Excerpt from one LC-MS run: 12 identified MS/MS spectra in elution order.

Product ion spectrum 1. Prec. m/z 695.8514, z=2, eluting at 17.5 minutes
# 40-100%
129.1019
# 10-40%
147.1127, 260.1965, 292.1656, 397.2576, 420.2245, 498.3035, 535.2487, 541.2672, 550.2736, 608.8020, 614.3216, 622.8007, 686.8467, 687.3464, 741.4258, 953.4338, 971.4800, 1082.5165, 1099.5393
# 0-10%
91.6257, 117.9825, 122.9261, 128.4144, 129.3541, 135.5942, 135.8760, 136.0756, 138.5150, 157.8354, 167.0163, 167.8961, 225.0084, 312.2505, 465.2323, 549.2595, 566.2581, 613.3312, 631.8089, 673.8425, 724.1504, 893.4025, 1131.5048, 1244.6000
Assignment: YKQDDKDTHLK
Certainty: 0.99
Not ruled out: nothing close
Assignments: 129.10: y1-H2O+, 1099.54: y9+, 1082.52: y9-NH3+, 614.32: y10++, 292.17: b2+, 420.22: b3+, 622.80: b10++, 971.48: y8+, 498.30: y4+, 541.27: y9-H2O++, 687.35: p-H2O++ isotope, 686.85: p-H2O++, 550.27: y9++, 260.20: y2+, 147.11: y1+, 535.25: b4+, 397.26: y3+, 741.43: y6+, 893.40: b7+, 613.33: y5+, 1131.50: b9+, 136.08: Imm-Y, 1244.60: b10+, 566.26: b9++

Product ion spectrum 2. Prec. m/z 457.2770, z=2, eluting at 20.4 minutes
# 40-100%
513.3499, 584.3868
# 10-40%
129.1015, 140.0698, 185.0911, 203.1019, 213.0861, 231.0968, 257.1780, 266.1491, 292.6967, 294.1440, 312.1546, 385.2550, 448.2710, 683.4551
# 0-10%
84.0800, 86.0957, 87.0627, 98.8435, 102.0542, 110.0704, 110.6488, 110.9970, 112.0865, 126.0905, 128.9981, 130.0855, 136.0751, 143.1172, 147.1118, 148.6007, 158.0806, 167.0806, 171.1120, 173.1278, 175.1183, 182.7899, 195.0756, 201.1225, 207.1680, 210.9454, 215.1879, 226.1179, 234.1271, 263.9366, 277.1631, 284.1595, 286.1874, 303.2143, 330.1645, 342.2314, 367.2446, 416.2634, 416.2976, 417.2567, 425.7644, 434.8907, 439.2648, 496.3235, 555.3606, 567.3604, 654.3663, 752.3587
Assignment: ETVAPLRK
Certainty: 0.99
Not ruled out: nothing close
Assignments: 513.35: y4+, 584.39: y5+, 683.46: y6+, 213.09: b2-H2O+, 312.15: b3-H2O+, 257.18: y4++, 203.10: a2+, 292.70: y5++, 231.10: b2+, 129.10: y1-H2O+, 448.27: p-H2O++, 86.10: Imm-L/I, 173.13: internal TV-CO, 102.05: a1+, 147.11: y1+, 84.08: Imm-K-NH3, 416.30: y3+, 201.12: internal TV, 496.32: y4-NH3+, 143.12: internal VA-CO, 171.11: internal VA, 330.16: b3+, 342.23: y6++, 367.24: internal PLR, 303.21: y2+, 286.19: y2-NH3+, 112.09: Imm-R-NH3, 130.09: y1-NH3+, 567.36: y5-NH3+

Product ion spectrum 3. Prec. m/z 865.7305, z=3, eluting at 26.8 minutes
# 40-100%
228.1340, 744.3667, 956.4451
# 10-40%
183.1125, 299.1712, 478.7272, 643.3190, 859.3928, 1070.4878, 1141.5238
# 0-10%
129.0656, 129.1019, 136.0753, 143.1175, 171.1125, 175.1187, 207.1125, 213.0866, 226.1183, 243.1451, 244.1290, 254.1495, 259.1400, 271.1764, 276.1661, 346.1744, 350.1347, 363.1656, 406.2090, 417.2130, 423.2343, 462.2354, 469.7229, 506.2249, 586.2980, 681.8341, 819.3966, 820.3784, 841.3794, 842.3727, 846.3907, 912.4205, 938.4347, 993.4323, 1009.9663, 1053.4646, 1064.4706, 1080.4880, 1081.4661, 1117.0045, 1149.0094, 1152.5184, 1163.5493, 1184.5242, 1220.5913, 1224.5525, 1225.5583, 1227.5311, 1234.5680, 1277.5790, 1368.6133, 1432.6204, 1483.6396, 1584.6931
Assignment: GAVAYDKNKTDGSM[+15.9949]ANPDTGYFTR
Certainty: 0.99
Not ruled out: nothing close
Assignments: 956.45: y8+, 744.37: y6+, 228.13: b3+, 1070.49: y9+, 1141.52: y10+, 299.17: b4+, 859.39: y7+, 643.32: y5+, 478.73: y8++, 136.08: Imm-Y, 175.12: y1+, 1368.61: y13-CH4SO+, 423.23: y3+, 586.30: y4+, 938.43: y8-H2O+, 271.18: a4+, 171.11: internal AV, 276.17: y2+, 1584.69: y15-CH4SO+, 1483.64: y14-CH4SO+, 129.07: b2+, 1053.46: y9-NH3+, 820.38: b16++, 1117.00: y20-CH4SO++, 213.09: internal PD, 1432.62: y13+, 244.13: internal DK, 819.40: b8+, 1225.56: y22-NH3++, 143.12: internal AV-CO, 1184.52: y21++, 469.72: y8-H2O++, 842.37: y7-NH3+, 350.13: internal AYD, 1149.01: y20++, 243.15: internal KN, 259.14: y2-NH3+, 841.38: y7-H2O+, 406.21: y3-NH3+, 1220.59: b12+, 462.24: b5+, 1009.97: y18++

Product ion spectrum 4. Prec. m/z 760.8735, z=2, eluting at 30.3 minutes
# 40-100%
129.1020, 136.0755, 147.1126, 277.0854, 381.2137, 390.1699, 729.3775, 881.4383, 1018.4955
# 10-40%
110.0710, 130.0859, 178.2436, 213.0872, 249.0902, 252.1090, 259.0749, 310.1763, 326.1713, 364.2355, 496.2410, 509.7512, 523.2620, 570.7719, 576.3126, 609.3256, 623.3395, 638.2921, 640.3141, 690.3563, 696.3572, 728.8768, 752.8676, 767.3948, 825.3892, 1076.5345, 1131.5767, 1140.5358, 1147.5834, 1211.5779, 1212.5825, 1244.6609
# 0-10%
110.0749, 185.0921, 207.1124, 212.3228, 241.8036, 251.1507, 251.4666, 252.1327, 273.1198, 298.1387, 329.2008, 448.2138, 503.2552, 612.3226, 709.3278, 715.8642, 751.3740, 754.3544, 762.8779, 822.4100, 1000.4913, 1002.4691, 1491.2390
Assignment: M[+15.9949]ELLHNASIDAYK
Certainty: 0.99
Not ruled out: nothing close
Assignments: 390.17: b3+, 1018.50: y9+, 136.08: Imm-Y, 147.11: y1+, 277.09: b2+, 129.10: y1-H2O+, 881.44: y8+, 729.38: p-CH4SO++ isotope, 381.21: y3+, 110.07: Imm-H, 310.18: y2+, 728.88: p-CH4SO++, 326.17: b3-CH4SO+, 130.09: y1-NH3+, 509.75: y9++, 496.24: y4+, 1131.58: y10+, 767.39: y7+, 696.36: y6+, 1140.54: b10+, 249.09: a2+, 576.31: b5-CH4SO+, 570.77: b10++, 1212.58: b11+ isotope, 825.39: b7+, 259.07: b2-H2O+, 640.31: b5+, 1076.53: b10-CH4SO+, 1211.58: b11+, 252.11: internal HN, 1244.66: y11+, 213.09: b2-CH4SO+, 690.36: b6-CH4SO+, 609.33: y5+, 364.24: internal LLH, 1000.49: y9-H2O+, 251.15: internal LH, 503.26: b4+, 612.32: a5+, 754.35: b6+, 273.12: internal NAS

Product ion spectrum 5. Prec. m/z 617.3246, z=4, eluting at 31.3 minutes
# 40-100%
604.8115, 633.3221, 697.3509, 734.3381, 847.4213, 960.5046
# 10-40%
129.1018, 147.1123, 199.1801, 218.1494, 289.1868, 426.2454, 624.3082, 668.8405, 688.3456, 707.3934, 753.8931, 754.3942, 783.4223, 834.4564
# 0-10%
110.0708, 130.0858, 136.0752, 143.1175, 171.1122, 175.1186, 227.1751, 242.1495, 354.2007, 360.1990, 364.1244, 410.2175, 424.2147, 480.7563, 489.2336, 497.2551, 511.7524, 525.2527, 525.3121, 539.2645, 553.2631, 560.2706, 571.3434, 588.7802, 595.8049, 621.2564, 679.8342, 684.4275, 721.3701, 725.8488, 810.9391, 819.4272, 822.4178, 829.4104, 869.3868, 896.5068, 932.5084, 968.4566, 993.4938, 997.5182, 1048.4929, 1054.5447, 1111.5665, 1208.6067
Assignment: M[+15.9949]EKTDLIIIGAGPGGYHTAVHAAK
Certainty: 0.99
Not ruled out: nothing close
Assignments: 697.35: y15++, 847.42: b7+, 633.32: y13++, 604.81: y12++, 734.34: b6+, 960.50: b8+, 754.39: y16++ isotope, 753.89: y16++, 668.84: y14++, 129.10: y1-H2O+, 834.46: y8+, 199.18: internal LI-CO, 147.11: y1+, 289.19: y3+, 218.15: y2+, 426.25: y4+, 688.35: y15-H2O++, 783.42: b7-CH4SO+, 136.08: Imm-Y, 110.07: Imm-H, 227.18: internal LI, 171.11: internal IG, 480.76: b8++, 424.21: b7++, 595.80: y12-H2O++, 242.15: internal IGA, 1111.57: y11+, 997.52: y9+, 130.09: y1-NH3+, 621.26: b5+, 143.12: internal IG-CO, 819.43: a7+, 896.51: b8-CH4SO+, 1054.54: y10+, 829.41: b7-H2O+, 525.31: y5+, 932.51: a8+, 1208.61: y12+

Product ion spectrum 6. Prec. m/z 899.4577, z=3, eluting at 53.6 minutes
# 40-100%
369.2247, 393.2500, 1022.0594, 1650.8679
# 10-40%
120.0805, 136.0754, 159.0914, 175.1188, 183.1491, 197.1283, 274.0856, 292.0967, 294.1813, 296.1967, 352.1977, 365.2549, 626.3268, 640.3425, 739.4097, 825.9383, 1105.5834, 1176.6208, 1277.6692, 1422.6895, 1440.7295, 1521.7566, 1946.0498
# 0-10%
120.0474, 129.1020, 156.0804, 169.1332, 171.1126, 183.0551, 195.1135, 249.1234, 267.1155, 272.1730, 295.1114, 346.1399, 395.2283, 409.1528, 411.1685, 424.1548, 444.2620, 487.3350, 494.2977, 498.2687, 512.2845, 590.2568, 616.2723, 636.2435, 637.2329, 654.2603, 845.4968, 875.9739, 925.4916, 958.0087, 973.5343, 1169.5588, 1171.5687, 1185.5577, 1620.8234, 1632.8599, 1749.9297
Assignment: GSM[+15.9949]FNTPPVVPIYTAM[+15.9949]ENLRWIK
Certainty: 0.90
Not ruled out: nothing close
Assignments: 1650.87: y13+, 1022.06: y17++, 393.25: internal PPVV, 294.18: internal PPV, 197.13: internal PV, 825.94: y13++, 159.09: Imm-W, 292.10: b3+, 1440.73: y11+, 1277.67: y10+, 136.08: Imm-Y, 1105.58: y8+, 274.09: b3-H2O+, 1176.62: y9+, 1946.05: y16+, 120.08: Imm-F, 296.20: internal PVV, 973.53: y16++, 1632.86: y13-H2O+, 169.13: internal PV-CO, 1749.93: y14+, 590.26: b6-CH4SO+, 637.23: b6-NH3+, 636.24: b6-H2O+, 654.26: b6+, 267.12: internal M[+15.9949]F-CO, 395.23: internal TPPV, 129.10: y1-H2O+, 409.15: internal M[+15.9949]FN, 295.11: internal M[+15.9949]F, 195.11: internal PP
Probable second peptide in the scan: EFSVVDTGGWVVNSDDIFEDAIRK/3 at m/z 900.10, with 487.34: y4+, 1422.69: y12+, 1521.76: y13+, 1620.82: y14+

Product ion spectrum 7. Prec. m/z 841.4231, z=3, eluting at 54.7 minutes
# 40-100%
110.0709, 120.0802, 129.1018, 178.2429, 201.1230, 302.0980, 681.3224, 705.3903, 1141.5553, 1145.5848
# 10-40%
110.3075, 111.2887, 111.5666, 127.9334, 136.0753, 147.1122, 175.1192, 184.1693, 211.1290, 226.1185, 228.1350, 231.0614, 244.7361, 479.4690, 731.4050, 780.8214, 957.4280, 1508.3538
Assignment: DDAIFKNDLLHVIAFEAGQYDK
Certainty: 0.90
Not ruled out: nothing close
Assignments: 110.07: Imm-H, 1141.56: y10+, 129.10: y1-H2O+, 302.10: b3+, 1145.58: b10+, 120.08: Imm-F, 681.32: y6+, 136.08: Imm-Y, 957.43: y8+, 231.06: b2+, 147.11: y1+

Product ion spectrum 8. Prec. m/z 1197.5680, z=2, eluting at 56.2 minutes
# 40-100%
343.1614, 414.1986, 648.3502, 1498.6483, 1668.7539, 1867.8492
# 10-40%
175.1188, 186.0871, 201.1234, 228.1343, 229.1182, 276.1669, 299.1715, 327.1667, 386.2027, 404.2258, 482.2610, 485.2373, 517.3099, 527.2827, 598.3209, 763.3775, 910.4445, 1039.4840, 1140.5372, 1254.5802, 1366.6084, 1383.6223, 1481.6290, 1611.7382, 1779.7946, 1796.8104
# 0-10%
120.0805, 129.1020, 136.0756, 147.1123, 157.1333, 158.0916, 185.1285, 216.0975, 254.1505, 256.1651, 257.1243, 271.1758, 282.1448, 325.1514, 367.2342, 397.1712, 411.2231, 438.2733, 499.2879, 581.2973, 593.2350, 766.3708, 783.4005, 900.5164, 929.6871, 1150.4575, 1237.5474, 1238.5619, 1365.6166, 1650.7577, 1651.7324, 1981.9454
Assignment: DLNALAQGLDENTEFDMLQTR
Certainty: 0.99
Not ruled out: nothing close
Assignments: 414.20: b4+, 1668.75: y14+, 343.16: b3+, 648.35: y5+, 1498.65: y12+, 1867.85: y16+, 1383.62: y11+, 910.44: y7+, 1779.79: y15-NH3+, 229.12: b2+, 763.38: y6+, 201.12: a2+, 404.23: y3+, 1796.81: y15+, 186.09: internal NA, 517.31: y4+, 1611.74: y13+, 276.17: y2+, 598.32: b6+, 175.12: y1+, 527.28: b5+, 299.17: internal LNA, 1366.61: y11-H2O+ isotope, 1039.48: y8+, 386.20: a4+, 228.13: internal LN, 1481.63: y12-NH3+, 257.12: internal AQG, 1365.62: y11-H2O+, 397.17: b4-NH3+, 581.30: b6-NH3+, 1651.73: y14-NH3+, 783.40: b8+, 216.10: internal NT, 185.13: internal AL, 1650.76: y14-H2O+, 158.09: y1-NH3+, 499.29: a5+, 120.08: Imm-F, 766.37: b8-NH3+, 157.13: internal AL-CO, 256.17: internal ALA, 325.15: b3-H2O+

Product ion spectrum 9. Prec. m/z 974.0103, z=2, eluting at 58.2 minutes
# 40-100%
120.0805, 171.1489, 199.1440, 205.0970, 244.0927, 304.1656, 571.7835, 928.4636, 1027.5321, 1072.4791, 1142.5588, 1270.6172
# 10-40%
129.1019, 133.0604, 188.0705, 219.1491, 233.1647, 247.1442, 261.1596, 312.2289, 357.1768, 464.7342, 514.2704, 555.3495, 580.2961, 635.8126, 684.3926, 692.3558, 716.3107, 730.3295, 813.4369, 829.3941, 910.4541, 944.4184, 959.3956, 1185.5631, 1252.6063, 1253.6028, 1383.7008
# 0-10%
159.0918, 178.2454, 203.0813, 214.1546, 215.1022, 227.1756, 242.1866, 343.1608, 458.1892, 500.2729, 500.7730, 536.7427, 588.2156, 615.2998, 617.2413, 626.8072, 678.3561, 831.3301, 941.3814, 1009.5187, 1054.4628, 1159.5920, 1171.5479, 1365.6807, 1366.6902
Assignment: VVIKDEEDVDQILFVW
Certainty: 0.99
Not ruled out: nothing close
Assignments: 1270.62: b11+, 928.46: b8+, 1027.53: b9+, 205.10: y1+, 1142.56: b10+, 199.14: b2+, 304.17: y2+, 571.78: b10++, 120.08: Imm-F, 244.09: internal DQ, 171.15: a2+, 635.81: b11++, 219.15: internal FV-CO, 261.16: internal LF, 1383.70: b12+, 692.36: b12++, 247.14: internal FV, 813.44: b7+, 233.16: internal LF-CO, 514.27: b9++, 1253.60: b11-H2O+ isotope, 555.35: b5+, 464.73: b8++, 357.18: internal DQI, 910.45: b8-H2O+, 312.23: b3+, 1252.61: b11-H2O+, 684.39: b6+, 242.19: internal IK, 1366.69: b12-H2O+ isotope, 215.10: internal DV, 227.18: internal IL, 159.09: Imm-W, 1009.52: b9-H2O+, 343.16: internal VDQ, 626.81: b11-H2O++, 458.19: internal DVDQ, 1365.68: b12-H2O+

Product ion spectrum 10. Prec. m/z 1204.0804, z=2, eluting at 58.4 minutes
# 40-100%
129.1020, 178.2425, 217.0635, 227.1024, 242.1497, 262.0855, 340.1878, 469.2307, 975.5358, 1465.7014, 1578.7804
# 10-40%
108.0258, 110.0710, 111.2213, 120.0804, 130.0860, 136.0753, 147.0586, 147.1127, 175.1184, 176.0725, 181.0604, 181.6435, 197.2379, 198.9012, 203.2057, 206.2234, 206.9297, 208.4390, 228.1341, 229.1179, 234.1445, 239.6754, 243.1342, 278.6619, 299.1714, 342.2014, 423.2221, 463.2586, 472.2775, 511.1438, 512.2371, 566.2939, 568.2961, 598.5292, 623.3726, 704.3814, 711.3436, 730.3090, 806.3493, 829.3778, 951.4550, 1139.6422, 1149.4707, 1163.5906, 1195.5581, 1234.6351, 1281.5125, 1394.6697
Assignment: M[+15.9949]NPELEVLAC[+57.0215]AGMGLTELDLSK
Certainty: 0.99
Not ruled out: nothing close
Assignments: 469.23: internal PELE, 975.54: y9+, 262.09: b2+, 129.10: y1-H2O+, 340.19: internal PEL, 1578.78: y15+, 1465.70: y14+, 1234.64: y12+, 1394.67: y13+, 1163.59: y11+, 568.30: internal PELEV, 147.11: y1+, 829.38: b7+, 730.31: b6+, 342.20: internal LEV, 1195.56: p-NH3++, 704.38: y6+, 234.14: y2+, 130.09: y1-NH3+

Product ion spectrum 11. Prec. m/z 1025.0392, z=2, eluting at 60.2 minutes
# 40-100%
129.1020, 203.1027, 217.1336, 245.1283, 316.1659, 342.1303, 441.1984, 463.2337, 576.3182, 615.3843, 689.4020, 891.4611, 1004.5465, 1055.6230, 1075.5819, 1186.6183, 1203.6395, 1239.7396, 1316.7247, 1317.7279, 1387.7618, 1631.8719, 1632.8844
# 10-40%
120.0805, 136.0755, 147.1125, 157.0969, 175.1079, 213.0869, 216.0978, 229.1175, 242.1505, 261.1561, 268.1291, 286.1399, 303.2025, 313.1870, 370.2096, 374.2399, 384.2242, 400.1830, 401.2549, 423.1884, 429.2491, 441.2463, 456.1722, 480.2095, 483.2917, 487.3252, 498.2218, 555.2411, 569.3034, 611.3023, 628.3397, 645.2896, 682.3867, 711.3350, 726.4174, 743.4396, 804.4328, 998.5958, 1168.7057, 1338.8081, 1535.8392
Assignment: TTTNPFAIQALSDLLC[+57.0215]GVK
Certainty: 0.99
Not ruled out: nothing close
Assignments: 1203.64: y11+, 316.17: internal PFA, 891.46: y8+, 463.23: y4+, 1075.58: y10+, 1004.55: y9+, 245.13: internal PF, 1317.73: y12+ isotope, 1316.72: y12+, 1632.88: y15+ isotope, 1186.62: y11-NH3+, 203.10: b2+, 1631.87: y15+, 217.13: internal PF-CO, 1387.76: y13+, 129.10: y1-H2O+, 689.40: y6+, 576.32: y5+, 147.11: y1+, 498.22: b5-NH3+, 313.19: internal AIQ, 303.20: y3+, 286.14: b3-H2O+, 175.11: a2+, 242.15: internal IQ, 804.43: y7+, 384.22: internal AIQA, 400.18: b4-H2O+, 645.29: b6-NH3+, 120.08: Imm-F, 429.25: internal PFAI, 157.10: internal GV, 216.10: internal TN, 229.12: internal DL

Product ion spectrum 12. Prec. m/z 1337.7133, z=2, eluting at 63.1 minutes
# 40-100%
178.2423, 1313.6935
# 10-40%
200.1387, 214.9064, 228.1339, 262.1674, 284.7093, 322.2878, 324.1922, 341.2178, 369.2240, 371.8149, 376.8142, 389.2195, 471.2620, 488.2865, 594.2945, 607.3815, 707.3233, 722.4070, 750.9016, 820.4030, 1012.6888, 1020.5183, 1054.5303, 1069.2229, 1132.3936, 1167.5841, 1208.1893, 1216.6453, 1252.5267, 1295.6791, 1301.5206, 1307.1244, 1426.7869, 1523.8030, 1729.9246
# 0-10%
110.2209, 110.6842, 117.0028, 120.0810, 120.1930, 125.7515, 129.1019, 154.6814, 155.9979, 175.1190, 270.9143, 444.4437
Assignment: QVIFLSADAFGVLPPVSILDSEQTK
Certainty: 0.90
Not ruled out: nothing close
Assignments: 1313.69: y12+, 228.13: b2+, 1020.52: y9+, 341.22: b3+, 1216.65: y11+, 607.38: internal PPVSIL, 324.19: b3-NH3+, 471.26: b4-NH3+, 1295.68: y12-H2O+, 200.14: a2+, 488.29: b4+, 1426.79: y13+, 820.40: y7+, 1729.92: y16+, 707.32: y6+, 120.08: Imm-F, 129.10: y1-H2O+

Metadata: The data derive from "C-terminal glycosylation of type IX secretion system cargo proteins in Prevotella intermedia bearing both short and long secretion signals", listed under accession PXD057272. Species: Prevotella intermedia ATCC 25611 = DSM 20706. Conditions of this sample: strain: ATCC 25611; medium: brain-heart infusion and tryptic soy broth with hemin, vitamin K and cysteine; time: 24 h growth. Digestion of the proteins employed trypsin. Measured on Orbitrap Fusion Lumos.